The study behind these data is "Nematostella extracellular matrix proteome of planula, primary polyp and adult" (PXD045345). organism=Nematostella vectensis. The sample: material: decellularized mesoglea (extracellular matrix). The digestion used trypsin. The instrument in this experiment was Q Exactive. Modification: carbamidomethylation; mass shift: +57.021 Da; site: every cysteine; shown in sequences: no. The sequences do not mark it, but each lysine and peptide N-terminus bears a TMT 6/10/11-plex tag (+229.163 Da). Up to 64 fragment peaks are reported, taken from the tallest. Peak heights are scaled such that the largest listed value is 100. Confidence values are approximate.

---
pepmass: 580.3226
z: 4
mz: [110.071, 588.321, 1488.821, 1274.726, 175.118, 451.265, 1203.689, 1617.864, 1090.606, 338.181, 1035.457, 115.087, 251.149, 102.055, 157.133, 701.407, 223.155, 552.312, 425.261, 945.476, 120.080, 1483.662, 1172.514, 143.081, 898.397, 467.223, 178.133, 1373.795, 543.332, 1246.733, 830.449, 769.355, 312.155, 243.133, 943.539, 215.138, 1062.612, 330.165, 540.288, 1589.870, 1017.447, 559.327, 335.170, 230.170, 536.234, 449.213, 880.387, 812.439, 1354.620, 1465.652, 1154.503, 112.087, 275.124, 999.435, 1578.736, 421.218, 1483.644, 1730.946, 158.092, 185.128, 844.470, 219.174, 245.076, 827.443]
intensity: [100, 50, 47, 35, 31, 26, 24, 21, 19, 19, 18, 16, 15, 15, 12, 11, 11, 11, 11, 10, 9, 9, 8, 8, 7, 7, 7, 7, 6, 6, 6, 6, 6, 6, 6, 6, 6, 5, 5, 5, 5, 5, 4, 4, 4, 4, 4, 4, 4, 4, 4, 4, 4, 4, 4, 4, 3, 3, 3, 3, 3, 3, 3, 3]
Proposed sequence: ITDREVFLAVDELHIYR - 99%
Elemental formula: C103[13C]4H169N26[15N]O30
Theoretical neutral mass: 2317.2633 Da
Precursor error: -0.9 ppm
Share of listed intensity explained: 74%
Matched peaks: 175.118 y1, 338.181 y2, 451.265 y3, 588.321 y4, 701.407 y5, 830.449 y6, 945.476 y7, 559.327 b3, 844.470 b5, 943.539 b6, 1090.606 b7, 1203.689 b8, 1274.726 b9, 1373.795 b10, 1488.821 b11, 1617.864 b12, 1730.946 b13, 158.092 y1-NH3, 812.439 y6-H2O, 827.443 b5-NH3, 1062.612 a7, 1246.733 a9, 1589.870 a12, 157.133 internal LA-CO, 185.128 internal LA, 215.138 internal EL-CO, 223.155 internal LH-CO, 243.133 internal EL, 245.076 internal DE, 251.149 internal LH, 102.055 imm. E, 110.071 imm. H, 112.087 imm. R-NH3, 120.080 imm. F, 230.170 tag ion